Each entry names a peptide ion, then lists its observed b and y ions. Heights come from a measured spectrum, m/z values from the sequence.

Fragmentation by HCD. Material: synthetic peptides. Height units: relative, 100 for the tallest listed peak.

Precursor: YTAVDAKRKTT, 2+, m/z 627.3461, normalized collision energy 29
265.118 29 b2
336.155 29 b3
459.772 29 y8²⁺
495.291 100 y9²⁺
517.293 29 b9²⁺
545.814 71 y10²⁺
567.817 43 b10²⁺
704.441 43 y6
819.468 71 y7
918.537 29 y8
989.574 43 y9

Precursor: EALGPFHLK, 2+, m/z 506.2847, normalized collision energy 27
147.113 12 y1
201.087 40 b2
260.197 12 y2
314.171 5 b3
321.192 20 y5²⁺
349.703 38 y6²⁺
371.193 2 b4
397.256 10 y3
406.245 46 y7²⁺
441.763 10 y8²⁺
544.324 6 y4
641.377 47 y5
698.398 100 y6
752.373 3 b7
811.482 39 y7
865.457 4 b8
882.520 3 y8

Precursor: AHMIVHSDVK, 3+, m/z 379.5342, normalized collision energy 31
147.113 56 y1
181.108 37 y3²⁺
209.103 100 b2
246.181 51 y2
293.153 15 y5²⁺
340.144 50 b3
342.687 7 y6²⁺
345.181 10 b6²⁺
361.208 9 y3
388.697 3 b7²⁺
399.229 4 y7²⁺
446.211 36 b8²⁺
448.240 40 y4
453.228 25 b4
464.750 7 y8²⁺
533.279 2 y9²⁺
552.296 24 b5
585.299 28 y5
684.367 22 y6
797.452 7 y7
928.492 2 y8